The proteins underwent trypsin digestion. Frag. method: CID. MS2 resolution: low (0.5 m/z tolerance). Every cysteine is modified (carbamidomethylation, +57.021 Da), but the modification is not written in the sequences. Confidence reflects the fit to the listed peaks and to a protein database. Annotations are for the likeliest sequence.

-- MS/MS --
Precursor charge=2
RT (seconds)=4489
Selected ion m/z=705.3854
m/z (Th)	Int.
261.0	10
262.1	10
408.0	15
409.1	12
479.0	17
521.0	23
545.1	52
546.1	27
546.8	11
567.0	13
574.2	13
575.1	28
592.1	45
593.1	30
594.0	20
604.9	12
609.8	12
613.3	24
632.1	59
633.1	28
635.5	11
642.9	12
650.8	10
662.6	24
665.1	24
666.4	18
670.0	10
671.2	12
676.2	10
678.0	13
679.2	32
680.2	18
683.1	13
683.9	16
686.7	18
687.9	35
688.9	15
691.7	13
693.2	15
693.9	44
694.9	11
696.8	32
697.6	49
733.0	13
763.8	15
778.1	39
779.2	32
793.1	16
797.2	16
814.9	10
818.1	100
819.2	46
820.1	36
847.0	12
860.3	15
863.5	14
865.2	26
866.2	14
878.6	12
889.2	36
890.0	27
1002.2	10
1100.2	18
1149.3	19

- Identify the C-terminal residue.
  Arginine [R].

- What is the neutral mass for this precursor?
  Result 1408.756 Da; calc: (m/z − 1.00728) × 2.

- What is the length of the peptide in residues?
  A total of 12 residues.

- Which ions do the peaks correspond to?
  545.1 [y5] | 632.1 [y6 +S] | 818.1 [y7 +W] | 889.2 [y8 +A] | 1002.2 [y9 +I] | 1149.3 [y10 +F] | 261.0 [b2 +IF] | 408.0 [b3 +F] | 521.0 [b4 +I] | 592.1 [b5 +A] | 778.1 [b6 +W] | 865.2 [b7 +S] | 574.2 [b5-H2O] | 633.1 [y6 isotope] | 819.2 [y7 isotope] | 866.2 [b7 isotope]

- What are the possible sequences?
  IFFIAWSPSVSR
How sure: high

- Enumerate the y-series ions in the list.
  y5, y6, y7, y8, y9 and y10.

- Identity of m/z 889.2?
  The peak at m/z 889.2 comes from y8, that is, the last 8 residues (AWSPSVSR), charge 1+.

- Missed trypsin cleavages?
  The peptide contains none.